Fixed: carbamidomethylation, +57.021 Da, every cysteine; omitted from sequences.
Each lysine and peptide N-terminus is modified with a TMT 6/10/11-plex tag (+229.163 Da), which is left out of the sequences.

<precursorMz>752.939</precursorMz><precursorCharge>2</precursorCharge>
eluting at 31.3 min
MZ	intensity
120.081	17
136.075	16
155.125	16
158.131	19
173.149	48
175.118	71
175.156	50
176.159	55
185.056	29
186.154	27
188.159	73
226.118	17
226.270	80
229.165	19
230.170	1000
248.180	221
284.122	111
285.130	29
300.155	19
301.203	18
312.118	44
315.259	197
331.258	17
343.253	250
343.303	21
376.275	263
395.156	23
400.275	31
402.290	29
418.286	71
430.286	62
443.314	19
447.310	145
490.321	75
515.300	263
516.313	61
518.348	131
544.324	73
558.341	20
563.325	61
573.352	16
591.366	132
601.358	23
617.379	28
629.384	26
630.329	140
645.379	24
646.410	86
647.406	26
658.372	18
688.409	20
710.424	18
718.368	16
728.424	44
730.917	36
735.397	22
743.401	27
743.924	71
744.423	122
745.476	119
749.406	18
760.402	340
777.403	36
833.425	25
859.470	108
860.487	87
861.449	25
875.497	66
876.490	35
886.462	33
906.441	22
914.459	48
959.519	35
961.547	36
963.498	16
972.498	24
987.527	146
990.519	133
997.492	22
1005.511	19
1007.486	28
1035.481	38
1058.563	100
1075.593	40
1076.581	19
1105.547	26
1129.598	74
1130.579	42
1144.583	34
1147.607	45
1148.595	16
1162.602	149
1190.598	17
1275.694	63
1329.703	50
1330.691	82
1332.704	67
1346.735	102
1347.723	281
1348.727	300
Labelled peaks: y_1 +K (376.275) | y_2 +A (447.310) | y_3 +A (518.348) | y_4 +Q (646.410) | y_5 +V (745.476) | y_7 +TD (961.547) | y_8 +N (1075.593) | b_1 +L (343.253) | b_2 +S (430.286) | b_3 +N (544.324) | b_4 +T (645.379) | b_5 +D (760.402) | b_6 +V (859.470) | b_7 +Q (987.527) | b_8 +A (1058.563) | b_9 +A (1129.598) | y_4-NH3 (629.384) | a_1 (315.259) | a_2 (402.290) | a_4 (617.379) | parent-H2O^2 (743.924) | parent-NH3^2 (744.423) | cleaved tag (230.170)
Hits: {"LSNTDVQAAK": "99%"}
Chemical formula: C59[13C]8H115N15[15N]2O21 | Share of listed intensity explained: 45% | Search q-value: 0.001 | Taxon: Homo sapiens | Peptide ends: one end was not made by the enzyme | Residues whose order the peaks leave open: none

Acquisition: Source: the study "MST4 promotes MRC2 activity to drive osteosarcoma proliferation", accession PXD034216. Source organism: Homo sapiens. Sample conditions: strain: SaOS-2; material: osteosarcoma cells; tmt mix: MST4 overexpression and empty vector control, three replicates each. Digestion of the proteins employed trypsin. Instrument: Orbitrap Fusion, HCD.